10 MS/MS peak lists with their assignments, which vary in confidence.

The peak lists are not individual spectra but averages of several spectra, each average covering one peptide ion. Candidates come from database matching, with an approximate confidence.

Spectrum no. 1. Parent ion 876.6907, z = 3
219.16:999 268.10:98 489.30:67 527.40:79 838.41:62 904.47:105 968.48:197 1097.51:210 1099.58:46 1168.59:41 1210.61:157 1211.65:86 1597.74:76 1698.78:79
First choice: YMSAEGQYTEEELEMYM(+15.99)ENHK
Reliability: moderate
Also possible: YMSAEGQYTEEELEM(+15.99)YMENHK, very low
Interpreted peaks for the first candidate:
219.16 999 unknown
268.10 98 unknown
489.30 67 unknown
527.40 79 y4
838.41 62 unknown
904.47 105 unknown
968.48 197 y7
1097.51 210 y8
1099.58 46 unknown
1168.59 41 unknown
1210.61 157 y9
1211.65 86 y9 M+1
1597.74 76 y12
1698.78 79 y13

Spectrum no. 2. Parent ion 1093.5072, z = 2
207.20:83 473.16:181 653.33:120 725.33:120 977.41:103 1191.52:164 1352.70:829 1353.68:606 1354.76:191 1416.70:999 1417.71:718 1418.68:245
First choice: VSFADSYPQVDDEIM(+15.99)AQVR
Reliability: low
Interpreted peaks:
207.20 83 unknown
473.16 181 y4
653.33 120 unknown
725.33 120 unknown
977.41 103 y8
1191.52 164 y10
1352.70 829 unknown
1353.68 606 unknown
1354.76 191 unknown
1416.70 999 y12
1417.71 718 y12 M+1
1418.68 245 unknown

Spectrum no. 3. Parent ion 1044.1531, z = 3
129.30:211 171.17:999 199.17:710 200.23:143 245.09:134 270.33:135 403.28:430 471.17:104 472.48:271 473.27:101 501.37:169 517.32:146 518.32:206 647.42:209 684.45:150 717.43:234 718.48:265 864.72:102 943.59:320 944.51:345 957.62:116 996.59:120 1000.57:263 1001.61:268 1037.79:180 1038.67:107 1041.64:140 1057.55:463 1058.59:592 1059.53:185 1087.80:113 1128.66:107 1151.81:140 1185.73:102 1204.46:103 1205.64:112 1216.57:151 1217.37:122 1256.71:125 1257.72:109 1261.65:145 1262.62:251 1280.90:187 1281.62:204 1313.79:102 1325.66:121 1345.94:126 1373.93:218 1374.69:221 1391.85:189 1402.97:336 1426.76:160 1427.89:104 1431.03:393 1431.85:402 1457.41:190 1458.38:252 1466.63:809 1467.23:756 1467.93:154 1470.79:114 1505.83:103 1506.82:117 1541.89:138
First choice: VVAGGGEEEEVRLEGIDEGFGGPEAEN(+0.98)GQAK
Reliability: very high
Interpreted peaks:
129.30 211 unknown
171.17 999 a2
199.17 710 b2
200.23 143 unknown
245.09 134 unknown
270.33 135 b3
403.28 430 y4
471.17 104 unknown
472.48 271 unknown
473.27 101 unknown
501.37 169 y10(2+) or y5-NH3
517.32 146 unknown
518.32 206 y5
647.42 209 y6
684.45 150 unknown
717.43 234 unknown
718.48 265 y7
864.72 102 unknown
943.59 320 unknown
944.51 345 y9
957.62 116 b10
996.59 120 unknown
1000.57 263 unknown
1001.61 268 y10
1037.79 180 unknown
1038.67 107 unknown
1041.64 140 unknown
1057.55 463 unknown
1058.59 592 y11
1059.53 185 y11 M+1
1087.80 113 y21(2+)
1128.66 107 unknown
1151.81 140 unknown
1185.73 102 unknown
1204.46 103 unknown
1205.64 112 y12
1216.57 151 y23(2+)
1217.37 122 unknown
1256.71 125 unknown
1257.72 109 unknown
1261.65 145 unknown
1262.62 251 y13
1280.90 187 unknown
1281.62 204 unknown
1313.79 102 unknown
1325.66 121 b13
1345.94 126 y25(2+)
1373.93 218 unknown
1374.69 221 unknown
1391.85 189 unknown
1402.97 336 y27(2+)
1426.76 160 a14
1427.89 104 unknown
1431.03 393 y28(2+)
1431.85 402 unknown
1457.41 190 b29(2+)
1458.38 252 unknown
1466.63 809 y29(2+)
1467.23 756 unknown
1467.93 154 unknown
1470.79 114 unknown
1505.83 103 unknown
1506.82 117 y15
1541.89 138 unknown

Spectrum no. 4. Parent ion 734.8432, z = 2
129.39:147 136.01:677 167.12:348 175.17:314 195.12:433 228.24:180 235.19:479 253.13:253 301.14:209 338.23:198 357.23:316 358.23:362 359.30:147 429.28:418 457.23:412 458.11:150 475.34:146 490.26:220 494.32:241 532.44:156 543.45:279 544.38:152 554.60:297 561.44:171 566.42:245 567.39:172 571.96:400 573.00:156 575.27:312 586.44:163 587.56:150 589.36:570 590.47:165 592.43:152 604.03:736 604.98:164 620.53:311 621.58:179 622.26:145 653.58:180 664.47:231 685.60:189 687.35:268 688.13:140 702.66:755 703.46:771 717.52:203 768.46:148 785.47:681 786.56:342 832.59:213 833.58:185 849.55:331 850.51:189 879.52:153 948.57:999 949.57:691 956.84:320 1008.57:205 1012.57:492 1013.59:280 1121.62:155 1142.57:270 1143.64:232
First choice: YVGHYM(+15.99)LGGHYR
Reliability: very high
Interpreted peaks:
129.39 147 unknown
136.01 677 unknown
167.12 348 unknown
175.17 314 y1
195.12 433 unknown
228.24 180 unknown
235.19 479 a2
253.13 253 unknown
301.14 209 unknown
338.23 198 y2
357.23 316 unknown
358.23 362 unknown
359.30 147 unknown
429.28 418 a4
457.23 412 b4
458.11 150 b4 M+1
475.34 146 y3
490.26 220 unknown
494.32 241 unknown
532.44 156 y4
543.45 279 unknown
544.38 152 unknown
554.60 297 unknown
561.44 171 unknown
566.42 245 unknown
567.39 172 unknown
571.96 400 unknown
573.00 156 unknown
575.27 312 y9(2+)
586.44 163 unknown
587.56 150 unknown
589.36 570 y5
590.47 165 y5 M+1
592.43 152 a5
604.03 736 y10(2+)
604.98 164 unknown
620.53 311 b5
621.58 179 unknown
622.26 145 unknown
653.58 180 y11(2+)
664.47 231 unknown
685.60 189 unknown
687.35 268 unknown
688.13 140 unknown
702.66 755 y6
703.46 771 unknown
717.52 203 unknown
768.46 148 unknown
785.47 681 unknown
786.56 342 unknown
832.59 213 unknown
833.58 185 unknown
849.55 331 y7
850.51 189 y7 M+1
879.52 153 unknown
948.57 999 unknown
949.57 691 unknown
956.84 320 unknown
1008.57 205 unknown
1012.57 492 y8
1013.59 280 y8 M+1
1121.62 155 unknown
1142.57 270 unknown
1143.64 232 unknown

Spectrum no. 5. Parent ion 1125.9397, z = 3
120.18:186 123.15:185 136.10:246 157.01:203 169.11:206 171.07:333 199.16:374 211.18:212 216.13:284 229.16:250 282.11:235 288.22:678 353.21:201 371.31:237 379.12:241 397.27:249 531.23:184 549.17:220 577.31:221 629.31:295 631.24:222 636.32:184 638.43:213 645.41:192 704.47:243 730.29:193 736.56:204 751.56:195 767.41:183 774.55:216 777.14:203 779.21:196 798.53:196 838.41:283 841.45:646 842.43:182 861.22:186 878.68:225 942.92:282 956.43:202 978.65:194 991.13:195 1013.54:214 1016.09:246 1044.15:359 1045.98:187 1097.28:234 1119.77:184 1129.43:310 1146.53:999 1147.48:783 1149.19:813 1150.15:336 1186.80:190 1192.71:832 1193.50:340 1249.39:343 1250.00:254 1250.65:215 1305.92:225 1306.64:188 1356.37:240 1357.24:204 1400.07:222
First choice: VVSQ(+0.98)YSTLLSPLAVDAALSVVDPAHPDLLDLR
Reliability: high
Interpreted peaks:
120.18 186 unknown
123.15 185 unknown
136.10 246 Y immonium
157.01 203 y1-H2O
169.11 206 unknown
171.07 333 a2
199.16 374 b2
211.18 212 unknown
216.13 284 unknown
229.16 250 unknown
282.11 235 unknown
288.22 678 y2
353.21 201 unknown
371.31 237 unknown
379.12 241 unknown
397.27 249 b4-H2O
531.23 184 unknown
549.17 220 unknown
577.31 221 unknown
629.31 295 y5
631.24 222 unknown
636.32 184 unknown
638.43 213 unknown
645.41 192 unknown
704.47 243 unknown
730.29 193 unknown
736.56 204 unknown
751.56 195 unknown
767.41 183 unknown
774.55 216 unknown
777.14 203 unknown
779.21 196 unknown
798.53 196 unknown
838.41 283 unknown
841.45 646 y7
842.43 182 y7 M+1
861.22 186 unknown
878.68 225 unknown
942.92 282 unknown
956.43 202 unknown
978.65 194 y8
991.13 195 unknown
1013.54 214 unknown
1016.09 246 unknown
1044.15 359 y20(2+)
1045.98 187 unknown
1097.28 234 unknown
1119.77 184 unknown
1129.43 310 unknown
1146.53 999 y10
1147.48 783 y10 M+1
1149.19 813 y22(2+)
1150.15 336 unknown
1186.80 190 unknown
1192.71 832 y23(2+)
1193.50 340 unknown
1249.39 343 y24(2+)
1250.00 254 unknown
1250.65 215 unknown
1305.92 225 y25(2+)
1306.64 188 unknown
1356.37 240 y26(2+)
1357.24 204 unknown
1400.07 222 y27(2+)

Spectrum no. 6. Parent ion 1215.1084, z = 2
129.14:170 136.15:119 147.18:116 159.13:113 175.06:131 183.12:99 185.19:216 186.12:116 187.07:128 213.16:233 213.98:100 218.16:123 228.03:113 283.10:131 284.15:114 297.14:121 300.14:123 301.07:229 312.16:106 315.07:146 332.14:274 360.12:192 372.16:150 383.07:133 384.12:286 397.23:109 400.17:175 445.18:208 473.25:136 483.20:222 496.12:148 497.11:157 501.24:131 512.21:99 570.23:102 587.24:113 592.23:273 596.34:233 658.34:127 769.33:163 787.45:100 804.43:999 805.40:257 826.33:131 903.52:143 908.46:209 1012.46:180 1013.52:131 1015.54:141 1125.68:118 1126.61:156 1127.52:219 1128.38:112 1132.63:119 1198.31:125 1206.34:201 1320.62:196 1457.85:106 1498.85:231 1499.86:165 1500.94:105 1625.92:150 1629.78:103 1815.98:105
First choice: VSNVTIWGN(+0.98)HSTTQVPDFLNAK
Reliability: very high
Interpreted peaks:
129.14 170 y1-H2O
136.15 119 unknown
147.18 116 y1
159.13 113 unknown
175.06 131 unknown
183.12 99 unknown
185.19 216 unknown
186.12 116 unknown
187.07 128 b2
213.16 233 unknown
213.98 100 unknown
218.16 123 y2
228.03 113 unknown
283.10 131 b3-H2O
284.15 114 unknown
297.14 121 unknown
300.14 123 unknown
301.07 229 b3
312.16 106 unknown
315.07 146 y3-NH3
332.14 274 y3
360.12 192 unknown
372.16 150 a4
383.07 133 b4-NH3
384.12 286 unknown
397.23 109 unknown
400.17 175 b4
445.18 208 y4
473.25 136 a5
483.20 222 b5-H2O
496.12 148 unknown
497.11 157 unknown
501.24 131 b5
512.21 99 unknown
570.23 102 unknown
587.24 113 unknown
592.23 273 y5
596.34 233 b6-H2O
658.34 127 unknown
769.33 163 unknown
787.45 100 unknown
804.43 999 y7
805.40 257 y7 M+1
826.33 131 unknown
903.52 143 y8
908.46 209 y16(2+)
1012.46 180 unknown
1013.52 131 unknown
1015.54 141 y18(2+)
1125.68 118 unknown
1126.61 156 unknown
1127.52 219 unknown
1128.38 112 unknown
1132.63 119 y10
1198.31 125 unknown
1206.34 201 prec-H2O(2+)
1320.62 196 y12
1457.85 106 unknown
1498.85 231 unknown
1499.86 165 unknown
1500.94 105 unknown
1625.92 150 unknown
1629.78 103 y15
1815.98 105 unknown

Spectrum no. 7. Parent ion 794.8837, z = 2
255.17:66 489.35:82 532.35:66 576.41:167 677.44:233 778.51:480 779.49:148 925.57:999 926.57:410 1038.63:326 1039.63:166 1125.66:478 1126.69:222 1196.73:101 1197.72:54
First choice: YGN(+0.98)GASIFTTSGVSAR
Reliability: very high
Interpreted peaks:
255.17 66 unknown
489.35 82 y5
532.35 66 unknown
576.41 167 y6
677.44 233 y7
778.51 480 y8
779.49 148 y8 M+1
925.57 999 y9
926.57 410 y9 M+1
1038.63 326 y10
1039.63 166 y10 M+1
1125.66 478 y11
1126.69 222 y11 M+1
1196.73 101 y12
1197.72 54 y12 M+1

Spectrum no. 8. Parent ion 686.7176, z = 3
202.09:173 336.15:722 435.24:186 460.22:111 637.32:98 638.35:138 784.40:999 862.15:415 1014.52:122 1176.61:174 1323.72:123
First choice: VVHVSNVFYTKPQVELAK
Reliability: high
Interpreted peaks:
202.09 173 unknown
336.15 722 b3
435.24 186 b4
460.22 111 y4
637.32 98 unknown
638.35 138 b11(2+) or b17(3+)
784.40 999 y7
862.15 415 y15(2+)
1014.52 122 unknown
1176.61 174 y10
1323.72 123 y11

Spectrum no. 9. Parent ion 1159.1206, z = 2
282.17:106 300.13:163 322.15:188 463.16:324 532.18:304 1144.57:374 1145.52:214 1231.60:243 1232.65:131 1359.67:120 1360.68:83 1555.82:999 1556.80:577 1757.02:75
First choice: YWIVSLPVQSPGAIASSLWSR
Reliability: high
Interpreted peaks:
282.17 106 unknown
300.13 163 unknown
322.15 188 a2
463.16 324 b3
532.18 304 unknown
1144.57 374 y11
1145.52 214 y11 M+1
1231.60 243 y12
1232.65 131 y12 M+1
1359.67 120 y13
1360.68 83 y13 M+1
1555.82 999 y15
1556.80 577 y15 M+1
1757.02 75 b17

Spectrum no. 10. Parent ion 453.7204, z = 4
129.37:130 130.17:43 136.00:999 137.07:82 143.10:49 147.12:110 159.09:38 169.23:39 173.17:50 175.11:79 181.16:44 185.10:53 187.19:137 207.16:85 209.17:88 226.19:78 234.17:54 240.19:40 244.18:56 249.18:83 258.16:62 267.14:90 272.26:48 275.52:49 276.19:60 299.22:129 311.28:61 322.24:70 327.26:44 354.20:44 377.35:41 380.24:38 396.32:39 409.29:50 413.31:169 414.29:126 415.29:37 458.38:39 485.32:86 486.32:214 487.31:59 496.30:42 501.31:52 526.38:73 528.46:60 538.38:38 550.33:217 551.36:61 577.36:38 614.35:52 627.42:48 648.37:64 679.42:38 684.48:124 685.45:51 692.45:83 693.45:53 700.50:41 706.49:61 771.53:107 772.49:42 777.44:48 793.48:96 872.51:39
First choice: YYIHAYETSGTLHEK
Reliability: very high
Interpreted peaks:
129.37 130 unknown
130.17 43 unknown
136.00 999 Y immonium
137.07 82 unknown
143.10 49 unknown
147.12 110 y1
159.09 38 unknown
169.23 39 unknown
173.17 50 unknown
175.11 79 unknown
181.16 44 unknown
185.10 53 unknown
187.19 137 unknown
207.16 85 y3(2+)
209.17 88 unknown
226.19 78 unknown
234.17 54 unknown
240.19 40 unknown
244.18 56 unknown
249.18 83 unknown
258.16 62 unknown
267.14 90 unknown
272.26 48 unknown
275.52 49 unknown
276.19 60 y2
299.22 129 a2
311.28 61 unknown
322.24 70 unknown
327.26 44 b2
354.20 44 unknown
377.35 41 unknown
380.24 38 unknown
396.32 39 unknown
409.29 50 unknown
413.31 169 y3
414.29 126 unknown
415.29 37 unknown
458.38 39 unknown
485.32 86 unknown
486.32 214 unknown
487.31 59 unknown
496.30 42 unknown
501.31 52 y9(2+)
526.38 73 y4
528.46 60 unknown
538.38 38 unknown
550.33 217 y14(3+) or b14-H2O(3+)
551.36 61 unknown
577.36 38 b4
614.35 52 unknown
627.42 48 y5
648.37 64 b5
679.42 38 unknown
684.48 124 y6
685.45 51 y6 M+1
692.45 83 unknown
693.45 53 unknown
700.50 41 b12(2+)
706.49 61 unknown
771.53 107 y7
772.49 42 y7 M+1
777.44 48 unknown
793.48 96 b6-H2O
872.51 39 y8

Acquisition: The material is from Zea mays. Fragmentation type: HCD. The fragment scans are low resolution (about ±0.5 m/z).